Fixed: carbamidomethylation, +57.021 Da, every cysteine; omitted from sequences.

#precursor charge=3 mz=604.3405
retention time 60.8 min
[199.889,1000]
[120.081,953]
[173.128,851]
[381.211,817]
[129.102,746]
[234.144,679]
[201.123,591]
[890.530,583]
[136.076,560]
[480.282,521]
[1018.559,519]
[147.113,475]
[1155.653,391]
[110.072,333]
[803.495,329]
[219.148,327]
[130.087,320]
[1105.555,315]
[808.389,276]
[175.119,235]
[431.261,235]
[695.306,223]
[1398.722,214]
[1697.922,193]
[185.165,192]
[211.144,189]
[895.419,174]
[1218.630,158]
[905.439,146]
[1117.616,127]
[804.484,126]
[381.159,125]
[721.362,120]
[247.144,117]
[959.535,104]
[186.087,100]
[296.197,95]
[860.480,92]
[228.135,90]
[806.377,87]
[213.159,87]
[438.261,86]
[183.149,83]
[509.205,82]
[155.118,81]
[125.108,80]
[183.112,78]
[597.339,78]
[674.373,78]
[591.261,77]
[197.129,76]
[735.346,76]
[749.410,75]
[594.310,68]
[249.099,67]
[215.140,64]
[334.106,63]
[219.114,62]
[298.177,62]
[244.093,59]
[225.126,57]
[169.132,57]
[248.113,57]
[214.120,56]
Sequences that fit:
1. LSIVNEHQSPLIVFSK 99%
Modifications: none
Monoisotopic mass: 1809.9989 Da
Intensity explained: 64%
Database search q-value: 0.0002
From protein: Uncharacterized protein LOC408570 (408570, A0A7M7MWJ1)
Protein positions: 192-207
Measured neutral mass: 1810.000 Da
Order not shown by the fragments: N5-E6, H7-Q8
What each peak is: 147.11 y1 +K, 234.14 y2 +S, 381.21 y3 +F, 480.28 y4 +V, 803.50 y7 +PLI, 890.53 y8 +S, 1155.65 y10 +HQ, 1398.72 y12 +NE, 749.41 y13++ +V, 1697.92 y15 +SI, 201.12 b2 +LS, 1105.56 b10, 1218.63 b11 +L, 129.10 y1-H2O, 130.09 y1-NH3, 183.11 b2-H2O, 296.20 b3-H2O, 173.13 a2, 183.15 PL-CO internal, 185.17 IV-CO internal, 211.14 PL internal, 213.16 IV internal, 214.12 VN internal, 219.15 VF-CO internal, 244.09 NE internal, 247.14 VF internal, 298.18 SPL internal, 110.07 imm. H, 120.08 imm. F

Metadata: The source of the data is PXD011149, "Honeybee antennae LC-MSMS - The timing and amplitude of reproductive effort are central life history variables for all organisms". Organism(s): Apis mellifera. Nurse bee antennae homogenized in liquid nitrogen, urea/thiourea/CHAPS lysis, trypsin digestion, high pH reversed-phase fractionation into 7 fractions; nano-LC-MS/MS on Q Exactive HF with EASY-nLC 1200; label-free quantification in PEAKS. Digestion protease: trypsin.